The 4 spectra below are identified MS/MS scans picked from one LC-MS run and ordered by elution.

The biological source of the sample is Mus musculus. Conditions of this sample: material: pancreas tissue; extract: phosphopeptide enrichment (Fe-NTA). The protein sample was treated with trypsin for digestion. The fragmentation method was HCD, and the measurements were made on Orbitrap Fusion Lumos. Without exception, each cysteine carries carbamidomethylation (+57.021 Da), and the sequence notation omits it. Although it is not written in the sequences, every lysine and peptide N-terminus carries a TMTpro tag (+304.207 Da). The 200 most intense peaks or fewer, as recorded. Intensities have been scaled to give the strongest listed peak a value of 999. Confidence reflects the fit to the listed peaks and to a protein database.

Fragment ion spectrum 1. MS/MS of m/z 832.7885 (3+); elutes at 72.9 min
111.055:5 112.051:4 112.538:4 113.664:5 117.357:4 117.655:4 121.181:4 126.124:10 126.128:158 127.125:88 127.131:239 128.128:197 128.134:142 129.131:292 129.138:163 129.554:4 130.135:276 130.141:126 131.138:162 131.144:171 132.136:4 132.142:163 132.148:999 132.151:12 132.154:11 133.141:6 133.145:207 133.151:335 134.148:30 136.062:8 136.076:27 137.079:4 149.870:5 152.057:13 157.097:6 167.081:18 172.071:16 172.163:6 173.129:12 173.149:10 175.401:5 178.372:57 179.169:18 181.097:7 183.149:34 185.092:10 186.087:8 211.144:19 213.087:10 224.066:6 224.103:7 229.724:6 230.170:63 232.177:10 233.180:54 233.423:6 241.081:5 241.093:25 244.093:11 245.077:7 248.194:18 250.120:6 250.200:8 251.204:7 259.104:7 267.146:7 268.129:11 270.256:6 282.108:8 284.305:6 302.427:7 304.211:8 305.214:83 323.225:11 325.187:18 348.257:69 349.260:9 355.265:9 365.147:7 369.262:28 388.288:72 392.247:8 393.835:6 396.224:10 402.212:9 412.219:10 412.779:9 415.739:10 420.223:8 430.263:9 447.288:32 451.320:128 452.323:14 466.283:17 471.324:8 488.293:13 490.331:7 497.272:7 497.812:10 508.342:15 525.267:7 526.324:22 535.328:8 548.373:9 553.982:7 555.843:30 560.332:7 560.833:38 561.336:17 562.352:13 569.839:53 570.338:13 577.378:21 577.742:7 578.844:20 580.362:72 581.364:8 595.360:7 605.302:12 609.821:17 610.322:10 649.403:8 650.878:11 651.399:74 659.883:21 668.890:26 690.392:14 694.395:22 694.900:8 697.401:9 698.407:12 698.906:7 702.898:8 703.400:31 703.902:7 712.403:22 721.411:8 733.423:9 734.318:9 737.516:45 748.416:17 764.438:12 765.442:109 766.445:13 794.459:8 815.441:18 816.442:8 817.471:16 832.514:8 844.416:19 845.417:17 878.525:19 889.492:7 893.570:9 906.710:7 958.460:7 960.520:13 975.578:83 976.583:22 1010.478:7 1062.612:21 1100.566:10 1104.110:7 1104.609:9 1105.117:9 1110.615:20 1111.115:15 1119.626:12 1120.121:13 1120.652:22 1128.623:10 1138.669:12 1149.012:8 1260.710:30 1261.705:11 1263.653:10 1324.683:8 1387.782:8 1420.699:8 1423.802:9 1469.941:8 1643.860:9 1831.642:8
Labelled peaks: 132.148 is tag reporter; 133.151 is tag reporter; 129.131 is tag reporter; 130.135 is tag reporter; 127.131 is tag reporter; 133.145 is tag reporter; 128.128 is tag reporter; 131.144 is tag reporter; 132.142 is tag reporter; 129.138 is tag reporter; 131.138 is tag reporter; 126.128 is tag reporter; 128.134 is tag reporter; 451.320 is y(1); 130.141 is tag reporter; 765.442 is y(4); 127.125 is tag reporter; 305.214 is intact tag; 975.578 is y(6); 651.399 is y(3); 580.362 is y(2); 569.839 is b(6)-H3PO4++; 737.516 is b(1); 183.149 is int PI-CO; 447.288 is b(3)-H3PO4++; 1260.710 is y(9); 134.148 is tag reporter; 369.262 is b(1)++; 668.890 is b(8)-H3PO4++; 712.403 is b(9)-H3PO4++; 526.324 is b(5)-H3PO4++; 976.583 is y(6) isotope; 1062.612 is y(7); 211.144 is int PI; 878.525 is y(5); 325.187 is int PIN; 167.081 is int SP-H2O; 609.821 is b(6)-H2O++; 748.416 is y(4)-NH3; 817.471 is b(11)-H3PO4++; 452.323 is y(1) isotope; 562.352 is y(2)-H2O; 766.445 is y(4) isotope; 488.293 is y(6)++; 570.338 is b(6)-H3PO4++ isotope; 132.151 is tag reporter; 1138.669 is b(6)-H3PO4; 132.154 is tag reporter; 1261.705 is y(9) isotope; 610.322 is int PTSPIN; 126.124 is tag reporter; 497.812 is b(4)-H3PO4++; 412.219 is int SPIN; 185.092 is int SP; 396.224 is int PINA; 893.570 is b(3)-H3PO4; 1423.802 is b(9)-H3PO4; 412.779 is b(2)++; 581.364 is y(2) isotope; 186.087 is int NA; 525.267 is int PINAE; 157.097 is int SP-CO; 133.141 is tag reporter; 132.136 is tag reporter
What it could be:
1. KSS(+79.97)TGSPTSPINAEK, 95%

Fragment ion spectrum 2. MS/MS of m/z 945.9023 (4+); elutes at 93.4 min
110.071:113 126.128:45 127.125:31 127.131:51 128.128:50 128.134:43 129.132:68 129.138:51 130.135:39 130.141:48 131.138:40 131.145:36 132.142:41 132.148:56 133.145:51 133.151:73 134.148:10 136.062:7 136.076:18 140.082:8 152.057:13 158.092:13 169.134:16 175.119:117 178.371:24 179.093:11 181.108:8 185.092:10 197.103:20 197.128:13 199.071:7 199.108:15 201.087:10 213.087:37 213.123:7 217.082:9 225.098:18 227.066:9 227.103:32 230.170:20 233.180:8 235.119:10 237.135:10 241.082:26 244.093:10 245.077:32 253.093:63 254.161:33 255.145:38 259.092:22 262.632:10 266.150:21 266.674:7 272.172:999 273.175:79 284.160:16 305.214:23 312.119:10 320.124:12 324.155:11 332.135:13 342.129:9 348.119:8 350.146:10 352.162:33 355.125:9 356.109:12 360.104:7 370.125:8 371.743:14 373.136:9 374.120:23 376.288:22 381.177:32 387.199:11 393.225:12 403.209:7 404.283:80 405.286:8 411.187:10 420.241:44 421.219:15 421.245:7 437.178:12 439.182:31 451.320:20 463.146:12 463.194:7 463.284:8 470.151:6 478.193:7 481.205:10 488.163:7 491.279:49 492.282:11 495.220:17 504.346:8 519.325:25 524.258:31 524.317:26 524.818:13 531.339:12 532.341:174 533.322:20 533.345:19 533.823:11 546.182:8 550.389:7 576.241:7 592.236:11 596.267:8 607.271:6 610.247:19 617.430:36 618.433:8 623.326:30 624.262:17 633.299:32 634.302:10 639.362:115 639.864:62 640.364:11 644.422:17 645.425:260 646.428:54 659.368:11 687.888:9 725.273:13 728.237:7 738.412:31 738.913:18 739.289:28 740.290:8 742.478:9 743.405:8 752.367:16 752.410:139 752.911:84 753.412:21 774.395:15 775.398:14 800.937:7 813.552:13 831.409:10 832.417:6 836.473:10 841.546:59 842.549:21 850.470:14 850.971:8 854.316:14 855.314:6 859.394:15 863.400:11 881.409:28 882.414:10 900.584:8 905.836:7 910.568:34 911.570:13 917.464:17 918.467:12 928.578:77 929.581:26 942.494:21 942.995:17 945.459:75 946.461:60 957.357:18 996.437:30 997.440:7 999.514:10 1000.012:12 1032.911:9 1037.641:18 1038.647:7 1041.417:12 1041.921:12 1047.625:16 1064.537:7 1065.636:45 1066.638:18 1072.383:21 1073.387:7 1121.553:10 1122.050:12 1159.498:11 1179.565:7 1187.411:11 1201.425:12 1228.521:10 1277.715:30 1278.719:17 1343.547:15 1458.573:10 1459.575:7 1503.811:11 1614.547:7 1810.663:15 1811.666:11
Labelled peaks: 272.172 is y(2); 645.425 is b(3); 532.341 is b(2); 752.410 is b(11)++; 175.119 is y(1); 639.362 is b(9)++; 110.071 is imm H; 752.911 is b(11)++ isotope; 404.283 is b(1); 273.175 is y(2) isotope; 928.578 is b(6); 133.151 is tag reporter; 129.132 is tag reporter; 253.093 is int HD; 639.864 is b(9)++ isotope; 841.546 is b(5); 132.148 is tag reporter; 646.428 is b(3) isotope; 129.138 is tag reporter; 127.131 is tag reporter; 133.145 is tag reporter; 128.128 is tag reporter; 130.141 is tag reporter; 1065.636 is b(7); 126.128 is tag reporter; 128.134 is tag reporter; 132.142 is tag reporter; 131.138 is tag reporter; 130.135 is tag reporter; 255.145 is y(2)-NH3; 213.087 is int PD; 617.430 is a(3); 131.145 is tag reporter; 910.568 is b(6)-H2O; 352.162 is int VHD; 254.161 is y(2)-H2O; 245.077 is int ED; 633.299 is int PVSHPD; 227.103 is int PE; 439.182 is int PDPE; 127.125 is tag reporter; 524.258 is y(4); 996.437 is y(8); 1277.715 is b(9); 623.326 is y(5); 881.409 is y(7); 241.082 is int EE-H2O; 524.317 is b(7)-H2O++; 929.581 is b(6) isotope; 305.214 is intact tag; 374.120 is int DEE; 259.092 is int EE; 376.288 is a(1); 753.412 is b(11)++ 2nd isotope; 842.549 is b(5) isotope; 266.150 is int PVS-H2O; 942.494 is b(15)-H3PO4++; 533.322 is b(7)++; 197.103 is int SH-CO; 533.345 is b(2) isotope; 136.076 is imm Y; 1066.638 is b(7) isotope; 225.098 is int SH; 1037.641 is a(7); 495.220 is int EEVH; 1278.719 is b(9) isotope; 942.995 is b(15)-H3PO4++ isotope; 1047.625 is b(7)-H2O; 169.134 is int PV-CO; 752.367 is y(6); 284.160 is int PVS; 421.219 is int PVSH; 199.108 is int PE-CO; 1343.547 is y(11)-H3PO4; 850.470 is b(13)++; 197.128 is int PV; 911.570 is b(6)-H2O isotope; 524.818 is b(7)-H2O++ isotope; 813.552 is a(5); 158.092 is y(1)-NH3; 437.178 is int SHPD; 1122.050 is b(18)-H3PO4++ isotope; 356.109 is int DEE-H2O; 1000.012 is b(16)-H3PO4++ isotope; 533.823 is b(7)++ isotope; 387.199 is y(3); 1503.811 is b(11); 863.400 is y(7)-H2O; 640.364 is b(9)++ 2nd isotope; 324.155 is int PEP; 1159.498 is y(9); 244.093 is int NE; 1121.553 is b(18)-H3PO4++; 1228.521 is y(10)-H3PO4; 882.414 is y(7) isotope; 481.205 is int EVHD; 999.514 is b(16)-H3PO4++; 235.119 is int HP; 185.092 is int PD-CO; 1458.573 is y(12)-H3PO4; 262.632 is y(4)++; 134.148 is tag reporter; 350.146 is int HPD; 634.302 is int PVSHPD isotope; 237.135 is int VH; 742.478 is b(4); 227.066 is int ED-H2O; 342.129 is int DPE; 687.888 is b(10)++; 217.082 is int ED-CO; 900.584 is a(6); 405.286 is b(1) isotope; 504.346 is a(2); 850.971 is b(13)++ isotope; 743.405 is b(11)-H2O++; 618.433 is a(3) isotope; 800.937 is b(12)++; 997.440 is y(8) isotope; 1038.647 is a(7) isotope; 360.104 is int EDD; 1459.575 is y(12)-H3PO4 isotope
What it could be:
1. VQIPVSHPDPEPVS(+79.97)DNEDDS(+79.97)YDEEVHDPR, 99%

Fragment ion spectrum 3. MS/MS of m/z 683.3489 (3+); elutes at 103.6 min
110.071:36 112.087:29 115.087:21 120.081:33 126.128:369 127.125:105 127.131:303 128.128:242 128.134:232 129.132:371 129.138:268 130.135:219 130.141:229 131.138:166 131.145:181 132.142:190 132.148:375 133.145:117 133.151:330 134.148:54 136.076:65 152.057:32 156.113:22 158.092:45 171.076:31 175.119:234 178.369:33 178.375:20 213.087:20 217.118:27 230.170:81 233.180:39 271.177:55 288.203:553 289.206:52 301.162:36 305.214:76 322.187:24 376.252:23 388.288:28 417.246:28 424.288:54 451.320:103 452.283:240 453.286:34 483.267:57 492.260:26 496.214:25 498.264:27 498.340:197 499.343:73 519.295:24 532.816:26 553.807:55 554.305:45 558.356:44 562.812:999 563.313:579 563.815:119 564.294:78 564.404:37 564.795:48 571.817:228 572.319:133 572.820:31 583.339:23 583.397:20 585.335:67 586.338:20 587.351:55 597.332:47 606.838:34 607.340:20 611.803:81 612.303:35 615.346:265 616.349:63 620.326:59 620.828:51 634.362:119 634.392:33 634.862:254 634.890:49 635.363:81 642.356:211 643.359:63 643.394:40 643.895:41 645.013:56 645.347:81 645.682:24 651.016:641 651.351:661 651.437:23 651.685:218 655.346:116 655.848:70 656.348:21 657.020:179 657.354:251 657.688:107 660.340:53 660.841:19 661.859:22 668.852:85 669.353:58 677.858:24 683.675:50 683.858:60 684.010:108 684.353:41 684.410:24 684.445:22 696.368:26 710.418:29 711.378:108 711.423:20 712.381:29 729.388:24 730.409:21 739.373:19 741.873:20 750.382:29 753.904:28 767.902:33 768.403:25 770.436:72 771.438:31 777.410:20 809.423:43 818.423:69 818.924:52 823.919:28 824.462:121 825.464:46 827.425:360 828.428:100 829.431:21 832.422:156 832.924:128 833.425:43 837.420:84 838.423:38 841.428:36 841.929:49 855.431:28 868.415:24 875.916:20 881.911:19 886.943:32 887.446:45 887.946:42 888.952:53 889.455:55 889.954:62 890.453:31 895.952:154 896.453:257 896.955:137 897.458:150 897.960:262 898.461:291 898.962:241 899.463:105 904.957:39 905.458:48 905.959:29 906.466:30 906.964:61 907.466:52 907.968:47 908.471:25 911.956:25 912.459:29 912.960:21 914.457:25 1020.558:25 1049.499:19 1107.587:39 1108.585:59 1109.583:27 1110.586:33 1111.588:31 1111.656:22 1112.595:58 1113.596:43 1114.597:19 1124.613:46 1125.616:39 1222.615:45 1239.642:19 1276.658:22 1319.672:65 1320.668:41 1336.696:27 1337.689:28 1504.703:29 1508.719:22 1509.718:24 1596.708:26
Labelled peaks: 562.812 is y(11)-H3PO4++; 563.313 is y(11)-H3PO4++ isotope; 288.203 is y(2); 132.148 is tag reporter; 129.132 is tag reporter; 126.128 is tag reporter; 133.151 is tag reporter; 127.131 is tag reporter; 129.138 is tag reporter; 615.346 is b(2); 896.453 is b(5)-NH3; 128.128 is tag reporter; 452.283 is b(1); 175.119 is y(1); 128.134 is tag reporter; 130.141 is tag reporter; 130.135 is tag reporter; 642.356 is y(6); 132.142 is tag reporter; 131.145 is tag reporter; 131.138 is tag reporter; 897.458 is b(5)-NH3 isotope; 824.462 is y(8)-H3PO4; 563.815 is y(11)-H3PO4++ 2nd isotope; 133.145 is tag reporter; 711.378 is y(7)-H3PO4; 127.125 is tag reporter; 611.803 is y(11)++; 305.214 is intact tag; 585.335 is y(5); 136.076 is imm Y; 643.359 is y(6) isotope; 616.349 is b(2) isotope; 1108.585 is b(7)-H2O; 271.177 is y(2)-NH3; 587.351 is a(2); 134.148 is tag reporter; 424.288 is a(1); 289.206 is y(2) isotope; 597.332 is b(2)-H2O; 825.464 is y(8)-H3PO4 isotope; 1124.613 is y(11)-H3PO4; 158.092 is y(1)-NH3; 809.423 is b(4)-NH3; 1125.616 is y(11)-H3PO4 isotope; 301.162 is int SGR; 612.303 is y(11)++ isotope; 453.286 is b(1) isotope; 120.081 is imm F; 1110.586 is b(7)-H2O 2nd isotope; 1111.588 is b(7)-H2O 3rd isotope; 712.381 is y(7)-H3PO4 isotope; 112.087 is imm R-NH3; 417.246 is y(3); 1109.583 is b(7)-H2O isotope; 519.295 is y(10)-H3PO4++; 586.338 is y(5) isotope
What it could be:
1. FYPNSGRLS(+79.97)GPAELR, 90%
2. FYPNS(+79.97)GRLSGPAELR, 5%
The site of the modification is ambiguous.

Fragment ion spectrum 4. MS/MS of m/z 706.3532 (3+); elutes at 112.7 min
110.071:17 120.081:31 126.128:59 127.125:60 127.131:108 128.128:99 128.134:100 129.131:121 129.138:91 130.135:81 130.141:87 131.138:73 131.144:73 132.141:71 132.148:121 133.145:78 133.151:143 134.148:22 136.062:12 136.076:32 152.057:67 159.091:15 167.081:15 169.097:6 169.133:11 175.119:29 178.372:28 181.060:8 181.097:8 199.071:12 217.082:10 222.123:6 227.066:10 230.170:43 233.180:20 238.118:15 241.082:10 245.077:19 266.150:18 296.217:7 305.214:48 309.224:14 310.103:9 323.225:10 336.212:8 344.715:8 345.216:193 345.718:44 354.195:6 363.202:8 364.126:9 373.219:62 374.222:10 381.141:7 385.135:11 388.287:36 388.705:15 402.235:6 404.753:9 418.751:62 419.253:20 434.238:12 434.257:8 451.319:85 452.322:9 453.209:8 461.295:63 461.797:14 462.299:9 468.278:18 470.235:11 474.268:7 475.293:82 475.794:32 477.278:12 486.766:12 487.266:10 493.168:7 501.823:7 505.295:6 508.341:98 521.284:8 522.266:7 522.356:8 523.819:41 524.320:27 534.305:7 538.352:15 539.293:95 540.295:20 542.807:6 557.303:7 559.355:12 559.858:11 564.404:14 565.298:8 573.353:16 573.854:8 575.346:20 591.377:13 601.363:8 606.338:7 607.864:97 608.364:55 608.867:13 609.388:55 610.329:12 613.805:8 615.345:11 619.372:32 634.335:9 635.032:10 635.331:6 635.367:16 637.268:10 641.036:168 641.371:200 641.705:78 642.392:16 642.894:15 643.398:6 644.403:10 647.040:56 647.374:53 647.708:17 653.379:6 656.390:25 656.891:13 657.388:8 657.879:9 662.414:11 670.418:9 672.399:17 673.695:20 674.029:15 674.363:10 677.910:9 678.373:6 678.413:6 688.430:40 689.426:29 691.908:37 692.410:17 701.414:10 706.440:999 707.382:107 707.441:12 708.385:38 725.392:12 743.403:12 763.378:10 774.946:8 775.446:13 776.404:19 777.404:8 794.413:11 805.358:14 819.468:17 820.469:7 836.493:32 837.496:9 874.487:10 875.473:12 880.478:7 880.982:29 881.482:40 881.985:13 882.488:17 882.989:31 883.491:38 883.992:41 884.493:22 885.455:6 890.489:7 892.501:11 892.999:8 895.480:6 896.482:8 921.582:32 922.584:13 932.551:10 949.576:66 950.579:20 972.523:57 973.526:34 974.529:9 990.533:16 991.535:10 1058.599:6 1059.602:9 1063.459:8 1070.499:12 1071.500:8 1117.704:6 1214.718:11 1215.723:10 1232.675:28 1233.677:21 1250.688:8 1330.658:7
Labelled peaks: 345.216 is b(3)++; 133.151 is tag reporter; 129.131 is tag reporter; 132.148 is tag reporter; 127.131 is tag reporter; 128.134 is tag reporter; 128.128 is tag reporter; 607.864 is b(8)-H3PO4++; 539.293 is y(5)-H3PO4; 129.138 is tag reporter; 130.141 is tag reporter; 475.293 is b(5)++; 130.135 is tag reporter; 133.145 is tag reporter; 131.138 is tag reporter; 131.144 is tag reporter; 132.141 is tag reporter; 949.576 is b(5); 373.219 is y(3); 418.751 is b(4)++; 127.125 is tag reporter; 126.128 is tag reporter; 608.364 is b(8)-H3PO4++ isotope; 305.214 is intact tag; 345.718 is b(3)++ isotope; 523.819 is b(6)++; 691.908 is b(10)-H3PO4++; 836.493 is b(4); 921.582 is a(5); 475.794 is b(5)++ isotope; 120.081 is imm F; 175.119 is y(1); 524.320 is b(6)++ isotope; 656.390 is b(9)-H3PO4++; 134.148 is tag reporter; 950.579 is b(5) isotope; 540.295 is y(5)-H3PO4 isotope; 673.695 is precursor-H3PO4+++; 419.253 is b(4)++ isotope; 266.150 is int PAP; 672.399 is b(3)-NH3; 819.468 is b(4)-NH3; 692.410 is b(10)-H3PO4++ isotope; 573.353 is b(7)++; 674.029 is precursor-H3PO4+++ isotope; 805.358 is y(7); 608.867 is b(8)-H3PO4++ 2nd isotope; 656.891 is b(9)-H3PO4++ isotope; 922.584 is a(5) isotope; 1070.499 is y(10)-H3PO4; 610.329 is y(6)-H3PO4; 1214.718 is b(8)-H3PO4; 1215.723 is b(8)-H3PO4 isotope; 932.551 is b(5)-NH3; 374.222 is y(3) isotope; 674.363 is precursor-H3PO4+++ 2nd isotope; 637.268 is y(5); 837.496 is b(4) isotope; 364.126 is int PVS(+79.97); 657.388 is b(9)-H3PO4++ 2nd isotope; 336.212 is b(3)-H2O++; 1071.500 is y(10)-H3PO4 isotope; 573.854 is b(7)++ isotope; 820.469 is b(4)-NH3 isotope; 1330.658 is y(12)-H3PO4; 354.195 is y(7)-H3PO4++
What it could be:
1. RIDFIPVS(+79.97)PAPS(+79.97)PTR, 98%